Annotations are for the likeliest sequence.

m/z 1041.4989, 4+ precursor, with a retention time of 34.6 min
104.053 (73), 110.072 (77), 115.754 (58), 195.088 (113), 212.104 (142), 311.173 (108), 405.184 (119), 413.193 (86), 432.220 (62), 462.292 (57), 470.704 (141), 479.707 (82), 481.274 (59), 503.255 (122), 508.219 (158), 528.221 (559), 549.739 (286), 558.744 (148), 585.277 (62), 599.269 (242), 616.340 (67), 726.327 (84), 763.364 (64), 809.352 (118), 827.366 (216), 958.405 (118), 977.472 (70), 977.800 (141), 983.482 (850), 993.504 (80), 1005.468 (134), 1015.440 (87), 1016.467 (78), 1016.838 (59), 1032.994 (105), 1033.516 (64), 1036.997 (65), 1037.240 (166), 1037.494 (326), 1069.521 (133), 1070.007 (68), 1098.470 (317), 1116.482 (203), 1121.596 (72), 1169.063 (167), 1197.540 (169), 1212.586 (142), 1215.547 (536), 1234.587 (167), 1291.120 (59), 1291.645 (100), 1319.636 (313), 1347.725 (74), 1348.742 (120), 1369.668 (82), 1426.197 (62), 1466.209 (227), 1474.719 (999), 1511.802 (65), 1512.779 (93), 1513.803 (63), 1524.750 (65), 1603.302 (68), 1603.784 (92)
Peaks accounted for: y4 432.220 | y5 +A 503.255 | y6 +I 616.340 | y9 +TFE 993.504 | y10 +K 1121.596 | y18^2 1005.468 | y19^2 +K 1069.521 | y21^2 +AQ 1169.063 | y22^2 +M 1234.587 | y23^2 +L 1291.120 | y24^2 +G 1319.636 | y26^2 +NV 1426.197 | y27^2 +P 1474.719 | y27^3 983.482 | y30^2 +GTV 1603.302 | y34^3 1212.586 | b2 +HG 195.088 | b4 +AF 413.193 | b5 +D 528.221 | b7 +PT 726.327 | b8 +T 827.366 | b9 +M 958.405 | b9^2 479.707 | b10 +G 1015.440 | b10^2 508.219 | b11 +T 1116.482 | b11^2 558.744 | b12 +V 1215.547 | b15^2 +PNV 763.364 | y27-NH3^2 1466.209 | b8-H2O 809.352 | b8-H2O^2 405.184 | b9-H2O^2 470.704 | b11-H2O 1098.470 | b11-H2O^2 549.739 | b12-H2O 1197.540 | b12-H2O^2 599.269 | parent-H2O^4 1036.997 | parent-NH3^4 1037.240 | internal-PN 212.104 | internal-VPN 311.173 | immonium M 104.053 | immonium H 110.072 | parent-NH3^4+i 1037.494
ID: HGAFDPTTMGTVPNVGLMAQKAEEYGSHDKTFEIANNGK 99%
PTMs: none; Elemental formula: C180H276N50O60S2; Calculated monoisotopic mass: 4161.9524 Da; Error: +3.4 ppm; Intensity explained: 84%; Bonds covered: 21 of 38; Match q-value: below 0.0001; Protein match: Isocitrate dehydrogenase [NADP] (Celly_0015, F0RFA8); Observed mass: 4161.966 Da; Residues whose order the peaks leave open: H1-G2, A3-F4, P6-T7, N14-V15, A19-Q20, A22-D29, T31-E33, N36-K39

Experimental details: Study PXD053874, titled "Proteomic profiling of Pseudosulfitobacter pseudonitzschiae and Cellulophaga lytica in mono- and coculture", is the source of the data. Organisms in this study: Cellulophaga lytica and Pseudosulfitobacter pseudonitzschiae. Sample details: material: cells from agar colonies; medium: RMAR agar (1.2% agar). Digest: trypsin. Instrument: Orbitrap Exploris 480, HCD.